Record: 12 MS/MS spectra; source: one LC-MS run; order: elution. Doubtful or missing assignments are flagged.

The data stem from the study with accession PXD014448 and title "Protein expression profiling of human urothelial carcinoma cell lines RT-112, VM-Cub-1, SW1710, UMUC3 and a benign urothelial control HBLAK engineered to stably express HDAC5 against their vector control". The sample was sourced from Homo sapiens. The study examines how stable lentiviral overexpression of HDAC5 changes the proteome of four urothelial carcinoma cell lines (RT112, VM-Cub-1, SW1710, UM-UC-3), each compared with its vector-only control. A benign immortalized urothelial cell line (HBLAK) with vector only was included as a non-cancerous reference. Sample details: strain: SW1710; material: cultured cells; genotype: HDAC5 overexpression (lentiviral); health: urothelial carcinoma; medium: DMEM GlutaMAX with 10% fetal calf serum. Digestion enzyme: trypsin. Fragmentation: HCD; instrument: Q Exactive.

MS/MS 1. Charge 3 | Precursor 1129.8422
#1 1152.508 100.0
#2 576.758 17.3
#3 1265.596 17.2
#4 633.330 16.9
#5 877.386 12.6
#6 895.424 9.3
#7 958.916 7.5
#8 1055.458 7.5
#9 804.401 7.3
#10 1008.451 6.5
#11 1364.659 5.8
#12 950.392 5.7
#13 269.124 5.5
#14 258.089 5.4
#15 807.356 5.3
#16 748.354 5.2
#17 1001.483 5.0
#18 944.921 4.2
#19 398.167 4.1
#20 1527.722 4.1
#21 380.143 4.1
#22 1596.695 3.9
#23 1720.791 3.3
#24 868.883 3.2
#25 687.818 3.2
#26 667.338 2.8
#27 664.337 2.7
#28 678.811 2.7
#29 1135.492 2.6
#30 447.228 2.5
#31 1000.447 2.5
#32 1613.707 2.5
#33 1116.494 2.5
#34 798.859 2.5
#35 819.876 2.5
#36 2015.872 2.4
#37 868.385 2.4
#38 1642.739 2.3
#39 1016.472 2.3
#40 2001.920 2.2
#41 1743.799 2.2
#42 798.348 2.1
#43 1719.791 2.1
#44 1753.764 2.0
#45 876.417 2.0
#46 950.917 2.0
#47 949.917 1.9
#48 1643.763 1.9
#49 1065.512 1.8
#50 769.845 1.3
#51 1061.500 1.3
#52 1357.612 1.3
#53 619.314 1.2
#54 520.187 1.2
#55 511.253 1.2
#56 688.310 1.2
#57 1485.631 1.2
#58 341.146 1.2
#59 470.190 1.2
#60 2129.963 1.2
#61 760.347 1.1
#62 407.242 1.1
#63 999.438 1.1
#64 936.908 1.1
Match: (carb)-GM(ox)QELGVHPDQETYTDYVIPC(cam)FDSVNSAR (35%); or other (65%)
Observed mass: 3386.505 Da
Annotation: 1152.508 (y10+), 576.758 (y10++), 1265.596 (y11+), 633.330 (y6+), 895.424 (y8+), 1055.458 (y9+), 1008.451 (b9+), 1364.659 (y12+), 258.089 (internal-PC(cam)), 748.354 (y7+), 944.921 (y16-H2O++), 1527.722 (y13+), 380.143 (internal-YTD), 1135.492 (y10-NH3+), 447.228 (y4+), 1642.739 (y14+), 1743.799 (y15+), 520.187 (internal-PC(cam)FD), 341.146 (internal-PDQ), 470.190 (internal-PDQE), 407.242 (internal-LGVH)

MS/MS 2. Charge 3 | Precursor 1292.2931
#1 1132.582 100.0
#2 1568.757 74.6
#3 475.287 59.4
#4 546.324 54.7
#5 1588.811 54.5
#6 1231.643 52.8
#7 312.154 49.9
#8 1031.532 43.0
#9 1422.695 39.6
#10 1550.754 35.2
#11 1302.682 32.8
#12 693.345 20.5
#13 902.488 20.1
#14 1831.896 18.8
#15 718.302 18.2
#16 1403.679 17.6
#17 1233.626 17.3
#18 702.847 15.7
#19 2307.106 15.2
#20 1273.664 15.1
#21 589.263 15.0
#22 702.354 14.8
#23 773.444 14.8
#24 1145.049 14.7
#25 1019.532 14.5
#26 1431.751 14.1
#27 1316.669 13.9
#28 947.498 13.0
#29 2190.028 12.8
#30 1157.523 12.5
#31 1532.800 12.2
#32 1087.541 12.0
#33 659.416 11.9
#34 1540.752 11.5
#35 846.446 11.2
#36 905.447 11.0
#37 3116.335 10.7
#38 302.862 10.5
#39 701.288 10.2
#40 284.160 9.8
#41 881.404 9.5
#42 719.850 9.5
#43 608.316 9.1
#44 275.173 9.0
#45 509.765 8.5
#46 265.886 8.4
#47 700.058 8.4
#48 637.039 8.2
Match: LPLQQHETASQTSFPDVYNEGTQAVTEENIASLQK with an M+1 precursor (40%); or LPLQQHETASQTSFPDVYN(deam)EGTQAVTEENIASLQK (35%); or other (25%)
Observed mass: 3873.857 Da (M+1 peak)
Annotation, taking the likeliest candidate: 1132.582 (y10+), 1568.757 (b14+), 475.287 (y4+), 546.324 (y5+), 1588.811 (y15+), 1231.643 (y11+), 312.154 (internal-PDV), 1031.532 (y9+), 1550.754 (b14-H2O+), 1302.682 (y12+), 902.488 (y8+), 1831.896 (y17+), 718.302 (internal-PDVYNE), 1403.679 (b13-H2O+), 1233.626 (b11+), 702.847 (b13-NH3++), 589.263 (internal-PDVYN), 702.354 (b13-H2O++), 773.444 (y7+), 1145.049 (y21-NH3++), 1316.669 (b12-H2O+), 947.498 (b8+), 1087.541 (b10-H2O+), 659.416 (y6+), 846.446 (b7+), 608.316 (b11-H2O++), 275.173 (y2+), 509.765 (b9++)

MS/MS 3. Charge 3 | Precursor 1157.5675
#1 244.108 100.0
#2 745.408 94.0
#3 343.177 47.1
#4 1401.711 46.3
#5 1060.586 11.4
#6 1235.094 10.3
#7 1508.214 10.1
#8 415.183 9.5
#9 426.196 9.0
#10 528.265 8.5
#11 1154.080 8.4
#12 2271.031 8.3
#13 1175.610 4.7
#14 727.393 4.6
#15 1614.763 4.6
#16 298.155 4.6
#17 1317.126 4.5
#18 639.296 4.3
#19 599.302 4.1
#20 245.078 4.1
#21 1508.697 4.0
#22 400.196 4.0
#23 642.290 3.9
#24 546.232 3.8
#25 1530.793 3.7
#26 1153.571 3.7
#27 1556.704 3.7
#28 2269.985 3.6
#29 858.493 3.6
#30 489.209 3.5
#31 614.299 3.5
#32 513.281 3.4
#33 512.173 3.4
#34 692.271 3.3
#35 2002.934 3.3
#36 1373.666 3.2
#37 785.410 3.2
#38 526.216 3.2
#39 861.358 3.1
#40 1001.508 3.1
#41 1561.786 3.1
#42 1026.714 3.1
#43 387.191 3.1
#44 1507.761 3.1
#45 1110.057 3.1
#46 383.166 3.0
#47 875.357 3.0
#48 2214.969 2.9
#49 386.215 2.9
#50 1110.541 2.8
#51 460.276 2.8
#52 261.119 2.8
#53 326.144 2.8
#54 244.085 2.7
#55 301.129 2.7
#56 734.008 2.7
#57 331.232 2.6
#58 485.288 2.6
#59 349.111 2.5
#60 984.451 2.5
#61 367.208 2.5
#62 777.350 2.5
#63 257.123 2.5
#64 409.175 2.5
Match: GWVLGPN(deam)NYYSFASQQQKPEDTTIPSTELAK (45%); or GWVLGPNNYYSFASQQQKPEDTTIPSTELAK with an M+1 precursor (20%); or GWVLGPNNYYSFASQQ(deam)QKPEDTTIPSTELAK (10%); or GWVLGPNNYYSFASQQQ(deam)KPEDTTIPSTELAK (10%); or other (15%)
From protein: 26S proteasome non-ATPase regulatory subunit 8 (PSMD8, P48556)
Observed mass: 3469.681 Da
Annotation, taking the likeliest candidate: 244.108 (b2+), 745.408 (y7+), 343.177 (b3+), 1401.711 (y13+), 1060.586 (y10+), 1235.094 (y22++), 1508.214 (y27++), 415.183 (internal-PSTE), 528.265 (internal-PSTEL), 1154.080 (y21++ iso1), 1175.610 (y11+), 727.393 (y7-H2O+), 599.302 (internal-PSTELA), 245.078 (internal-ED), 1153.571 (y21++), 858.493 (y8+), 513.281 (b5+), 1373.666 (y24++), 1110.057 (y20++), 460.276 (y4+), 331.232 (y3+), 485.288 (a5+), 984.451 (b9-H2O+), 257.123 (internal-QQ)

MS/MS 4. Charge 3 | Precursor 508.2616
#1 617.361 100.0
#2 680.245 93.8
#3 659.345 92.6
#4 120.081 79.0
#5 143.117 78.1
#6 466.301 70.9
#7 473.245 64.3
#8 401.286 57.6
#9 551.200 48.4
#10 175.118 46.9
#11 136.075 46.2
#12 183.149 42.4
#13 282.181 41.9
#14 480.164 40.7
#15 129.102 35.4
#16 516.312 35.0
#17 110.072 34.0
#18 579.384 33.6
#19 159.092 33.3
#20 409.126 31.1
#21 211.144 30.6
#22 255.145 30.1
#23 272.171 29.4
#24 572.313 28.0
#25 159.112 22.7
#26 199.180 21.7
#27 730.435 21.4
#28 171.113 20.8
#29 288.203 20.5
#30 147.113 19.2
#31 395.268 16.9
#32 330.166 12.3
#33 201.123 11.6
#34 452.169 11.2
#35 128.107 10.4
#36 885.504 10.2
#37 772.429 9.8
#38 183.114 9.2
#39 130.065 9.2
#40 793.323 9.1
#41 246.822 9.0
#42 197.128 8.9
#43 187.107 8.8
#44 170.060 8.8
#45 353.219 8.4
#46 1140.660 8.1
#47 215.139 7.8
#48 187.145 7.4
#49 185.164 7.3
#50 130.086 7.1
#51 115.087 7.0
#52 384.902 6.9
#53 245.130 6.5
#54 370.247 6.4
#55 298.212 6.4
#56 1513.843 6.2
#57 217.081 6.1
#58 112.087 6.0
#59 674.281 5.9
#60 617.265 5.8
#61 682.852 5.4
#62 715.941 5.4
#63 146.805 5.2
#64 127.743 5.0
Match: C(cam)Q(-nh3)HAAEIITDLLR (75%); or other (25%)
Observed mass: 1521.763 Da
Annotation: 617.361 (y5+), 680.245 (b6+), 401.286 (y3+), 551.200 (b5+), 175.118 (y1+), 480.164 (b4+), 516.312 (y4+), 110.072 (imm. H), 409.126 (b3+), 730.435 (y6+), 288.203 (y2+), 330.166 (internal-ITD), 452.169 (a4+), 793.323 (b7+), 112.087 (imm. R-NH3)

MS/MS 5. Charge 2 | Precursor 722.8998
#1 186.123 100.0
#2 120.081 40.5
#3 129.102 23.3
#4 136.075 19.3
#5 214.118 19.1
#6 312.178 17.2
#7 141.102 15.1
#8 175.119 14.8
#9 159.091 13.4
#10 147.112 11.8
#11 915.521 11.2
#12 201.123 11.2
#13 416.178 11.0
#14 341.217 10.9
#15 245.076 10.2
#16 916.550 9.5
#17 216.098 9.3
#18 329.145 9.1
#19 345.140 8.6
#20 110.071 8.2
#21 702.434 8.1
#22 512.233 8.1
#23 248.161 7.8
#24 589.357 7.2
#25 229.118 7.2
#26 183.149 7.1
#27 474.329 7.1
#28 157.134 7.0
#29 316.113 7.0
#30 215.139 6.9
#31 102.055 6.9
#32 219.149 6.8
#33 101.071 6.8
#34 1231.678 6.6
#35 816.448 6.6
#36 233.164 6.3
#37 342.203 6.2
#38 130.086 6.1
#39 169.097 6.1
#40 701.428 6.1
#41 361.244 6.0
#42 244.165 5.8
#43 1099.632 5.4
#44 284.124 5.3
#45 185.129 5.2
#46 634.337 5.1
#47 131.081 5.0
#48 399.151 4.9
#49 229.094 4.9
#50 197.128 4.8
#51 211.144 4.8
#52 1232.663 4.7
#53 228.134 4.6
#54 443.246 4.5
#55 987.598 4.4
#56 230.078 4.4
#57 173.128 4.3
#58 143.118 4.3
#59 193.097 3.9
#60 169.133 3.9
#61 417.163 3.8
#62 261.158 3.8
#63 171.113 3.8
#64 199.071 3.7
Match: (cam)-GVDEATIIDILTK (70%); or other (30%)
Observed mass: 1443.785 Da
Annotation: 186.123 (a2+), 129.102 (y1-H2O+), 214.118 (b2+), 147.112 (y1+), 329.145 (b3+), 702.434 (y6+), 248.161 (y2+), 589.357 (y5+), 474.329 (y4+), 316.113 (internal-DEA), 102.055 (imm. E), 1231.678 (y11+), 342.203 (internal-IID), 130.086 (y1-NH3+), 361.244 (y3+), 1099.632 (y10-NH3+), 443.246 (internal-TIID), 987.598 (y9+), 417.163 (internal-DEAT)

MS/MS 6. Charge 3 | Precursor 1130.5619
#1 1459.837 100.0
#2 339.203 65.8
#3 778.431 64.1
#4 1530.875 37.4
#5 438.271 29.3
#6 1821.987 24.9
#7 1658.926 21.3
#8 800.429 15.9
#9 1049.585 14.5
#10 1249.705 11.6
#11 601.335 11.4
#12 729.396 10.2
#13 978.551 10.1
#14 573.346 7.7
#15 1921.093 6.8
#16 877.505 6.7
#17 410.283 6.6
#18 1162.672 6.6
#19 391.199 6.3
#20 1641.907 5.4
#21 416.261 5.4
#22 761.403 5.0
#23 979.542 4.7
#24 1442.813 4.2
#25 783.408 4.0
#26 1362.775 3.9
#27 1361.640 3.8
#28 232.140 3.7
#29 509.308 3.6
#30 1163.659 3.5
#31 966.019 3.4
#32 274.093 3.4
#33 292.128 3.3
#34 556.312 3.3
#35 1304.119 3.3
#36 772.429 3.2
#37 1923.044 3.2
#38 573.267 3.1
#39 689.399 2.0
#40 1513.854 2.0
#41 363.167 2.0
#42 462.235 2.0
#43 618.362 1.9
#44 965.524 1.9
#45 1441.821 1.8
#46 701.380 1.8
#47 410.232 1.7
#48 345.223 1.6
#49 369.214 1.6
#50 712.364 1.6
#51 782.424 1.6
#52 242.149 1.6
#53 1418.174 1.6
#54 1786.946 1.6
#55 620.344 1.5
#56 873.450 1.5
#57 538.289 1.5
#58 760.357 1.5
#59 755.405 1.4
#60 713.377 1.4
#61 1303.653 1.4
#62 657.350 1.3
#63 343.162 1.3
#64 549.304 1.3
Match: QVDVLIDTC(cam)QGDDALPN(deam)GLDVTFEVTELRR (35%); or QVDVLIDTC(cam)Q(deam)GDDALPNGLDVTFEVTELRR (5%); or other (60%)
Observed mass: 3388.664 Da
Annotation, taking the likeliest candidate: 1049.585 (y8+), 1249.705 (y10+), 573.346 (y4+), 1361.640 (y24++), 966.019 (y17++), 556.312 (y4-NH3+), 1304.119 (y23++), 1418.174 (y25++), 538.289 (b5-NH3+), 343.162 (b3+)

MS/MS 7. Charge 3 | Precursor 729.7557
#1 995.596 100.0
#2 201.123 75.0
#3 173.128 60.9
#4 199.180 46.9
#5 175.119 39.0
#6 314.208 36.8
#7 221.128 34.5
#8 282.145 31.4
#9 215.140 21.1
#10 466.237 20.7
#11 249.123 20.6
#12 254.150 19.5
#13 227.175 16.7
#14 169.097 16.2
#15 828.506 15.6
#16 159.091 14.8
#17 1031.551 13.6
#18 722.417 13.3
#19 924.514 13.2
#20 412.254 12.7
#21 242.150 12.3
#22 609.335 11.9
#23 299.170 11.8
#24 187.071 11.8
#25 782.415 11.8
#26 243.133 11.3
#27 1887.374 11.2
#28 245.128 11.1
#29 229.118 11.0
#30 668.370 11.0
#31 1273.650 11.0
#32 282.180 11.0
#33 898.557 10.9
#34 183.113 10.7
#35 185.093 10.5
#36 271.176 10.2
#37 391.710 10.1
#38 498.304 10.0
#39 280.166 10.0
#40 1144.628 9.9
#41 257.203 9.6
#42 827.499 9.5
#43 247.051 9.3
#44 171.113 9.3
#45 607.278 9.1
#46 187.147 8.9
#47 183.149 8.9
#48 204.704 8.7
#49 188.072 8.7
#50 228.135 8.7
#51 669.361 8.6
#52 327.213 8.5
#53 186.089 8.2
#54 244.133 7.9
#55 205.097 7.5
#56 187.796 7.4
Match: (cam)-QIIQQNPSLLPALLQQIGR (90%)
Chemical formula: C97H167N29O28
Precursor mass error: -3.8 ppm
From protein: UV excision repair protein RAD23 homolog B (RAD23B, P54727)
Observed mass: 2186.245 Da
Annotation: 995.596 (y9+), 175.119 (y1+), 314.208 (internal-SLL), 282.145 (b2-NH3+), 412.254 (b3+), 299.170 (b2+), 782.415 (b6+), 668.370 (b5+), 282.180 (internal-LPA), 898.557 (y8+), 271.176 (a2+), 498.304 (y9++), 827.499 (y7+), 327.213 (y3-H2O+), 186.089 (b1+)

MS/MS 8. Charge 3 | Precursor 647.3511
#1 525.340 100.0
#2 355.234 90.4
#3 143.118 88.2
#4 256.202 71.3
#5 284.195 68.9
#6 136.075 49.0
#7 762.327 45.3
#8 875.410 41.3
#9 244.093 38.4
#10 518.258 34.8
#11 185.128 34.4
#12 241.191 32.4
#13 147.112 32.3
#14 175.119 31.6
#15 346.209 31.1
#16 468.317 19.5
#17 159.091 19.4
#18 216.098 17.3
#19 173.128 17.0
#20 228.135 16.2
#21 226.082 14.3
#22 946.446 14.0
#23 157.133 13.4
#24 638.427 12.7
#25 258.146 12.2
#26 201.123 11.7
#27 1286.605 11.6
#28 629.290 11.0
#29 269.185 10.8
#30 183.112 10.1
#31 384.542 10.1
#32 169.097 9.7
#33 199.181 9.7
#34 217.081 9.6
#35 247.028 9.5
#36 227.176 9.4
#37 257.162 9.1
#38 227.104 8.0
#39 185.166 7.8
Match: (cam)-ILAIGLINEALDEGDAQK (75%); or other (25%)
Observed mass: 1939.031 Da
Annotation: 525.340 (b5+), 355.234 (b3+), 143.118 (a1+), 256.202 (a2+), 284.195 (b2+), 762.327 (y7+), 875.410 (y8+), 244.093 (internal-NE), 518.258 (y5+), 185.128 (internal-LA), 147.112 (y1+), 346.209 (y3+), 468.317 (b4+), 216.098 (internal-NE-CO), 228.135 (internal-IN), 226.082 (internal-NE-H2O), 946.446 (y9+), 157.133 (internal-LA-CO), 638.427 (b6+), 258.146 (y2-NH3+), 629.290 (y6-H2O+), 199.181 (internal-LI-CO), 227.176 (internal-LI), 257.162 (y2-H2O+)

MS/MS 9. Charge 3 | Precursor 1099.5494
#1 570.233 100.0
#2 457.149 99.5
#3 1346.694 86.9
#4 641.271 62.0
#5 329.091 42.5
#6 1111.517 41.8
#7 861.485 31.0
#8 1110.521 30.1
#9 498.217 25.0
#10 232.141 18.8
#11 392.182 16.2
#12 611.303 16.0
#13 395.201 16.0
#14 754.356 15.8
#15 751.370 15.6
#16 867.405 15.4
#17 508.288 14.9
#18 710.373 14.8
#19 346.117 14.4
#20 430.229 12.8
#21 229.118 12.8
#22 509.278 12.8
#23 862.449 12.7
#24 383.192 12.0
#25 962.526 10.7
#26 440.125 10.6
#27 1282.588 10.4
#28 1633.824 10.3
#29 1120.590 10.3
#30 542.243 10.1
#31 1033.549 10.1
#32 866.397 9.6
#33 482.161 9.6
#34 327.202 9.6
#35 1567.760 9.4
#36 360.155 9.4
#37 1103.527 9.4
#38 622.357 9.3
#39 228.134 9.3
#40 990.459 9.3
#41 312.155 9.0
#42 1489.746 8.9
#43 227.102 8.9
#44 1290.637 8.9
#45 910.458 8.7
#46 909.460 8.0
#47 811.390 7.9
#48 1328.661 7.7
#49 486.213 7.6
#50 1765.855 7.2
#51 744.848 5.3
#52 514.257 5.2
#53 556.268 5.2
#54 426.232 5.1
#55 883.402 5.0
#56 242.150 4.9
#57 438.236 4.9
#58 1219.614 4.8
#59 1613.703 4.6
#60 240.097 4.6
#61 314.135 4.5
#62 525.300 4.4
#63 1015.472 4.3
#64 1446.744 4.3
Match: unidentified
Observed mass: 3295.626 Da

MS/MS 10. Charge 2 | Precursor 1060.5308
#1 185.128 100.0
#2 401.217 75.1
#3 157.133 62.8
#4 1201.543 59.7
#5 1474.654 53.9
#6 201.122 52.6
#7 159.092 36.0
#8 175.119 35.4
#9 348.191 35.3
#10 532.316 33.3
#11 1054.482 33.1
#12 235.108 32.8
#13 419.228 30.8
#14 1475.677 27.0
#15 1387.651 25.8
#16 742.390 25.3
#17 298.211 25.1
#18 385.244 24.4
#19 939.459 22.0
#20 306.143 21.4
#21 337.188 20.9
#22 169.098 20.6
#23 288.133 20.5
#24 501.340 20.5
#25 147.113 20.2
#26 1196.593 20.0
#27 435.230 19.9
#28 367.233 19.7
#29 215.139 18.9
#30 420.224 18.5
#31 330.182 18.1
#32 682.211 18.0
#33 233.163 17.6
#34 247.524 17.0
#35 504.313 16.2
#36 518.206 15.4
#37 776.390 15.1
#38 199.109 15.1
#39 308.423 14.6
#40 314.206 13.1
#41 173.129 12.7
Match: ALISFLSWFDYC(cam)DQLIK with an M+1 precursor (99%)
Chemical formula: C101H147N21O27S
From protein: FHF complex subunit HOOK interacting protein 2A (FHIP2A, Q5W0V3)
Observed mass: 2119.047 Da (M+1 peak)
Annotation: 185.128 (b2+), 157.133 (a2+), 1201.543 (y9+), 1474.654 (y11+), 201.122 (internal-IS), 159.092 (imm. W), 348.191 (internal-ISF), 532.316 (b5+), 1054.482 (y8+), 235.108 (internal-SF), 1387.651 (y10+), 298.211 (b3+), 385.244 (b4+), 939.459 (y7+), 501.340 (y4+), 147.113 (y1+), 367.233 (b4-H2O+), 330.182 (internal-ISF-H2O), 504.313 (a5+), 776.390 (y6+), 314.206 (internal-LIS), 173.129 (internal-IS-CO)

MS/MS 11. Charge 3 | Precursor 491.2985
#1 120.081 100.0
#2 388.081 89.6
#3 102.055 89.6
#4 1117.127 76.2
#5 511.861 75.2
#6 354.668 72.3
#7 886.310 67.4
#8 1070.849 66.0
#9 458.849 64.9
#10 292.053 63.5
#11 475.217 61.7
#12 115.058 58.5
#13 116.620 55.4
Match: not identified
Observed mass: 1470.874 Da

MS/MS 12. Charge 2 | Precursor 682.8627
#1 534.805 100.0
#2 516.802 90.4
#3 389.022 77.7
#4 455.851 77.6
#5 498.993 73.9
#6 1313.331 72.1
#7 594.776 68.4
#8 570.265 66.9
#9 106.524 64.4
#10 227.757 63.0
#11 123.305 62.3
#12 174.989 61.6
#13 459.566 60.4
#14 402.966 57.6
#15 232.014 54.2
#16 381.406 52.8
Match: RNQGNLYDKAGK with an M+1 precursor (30%); or other (70%)
Observed mass: 1363.711 Da (M+1 peak)
Annotation: 570.265 (b5+)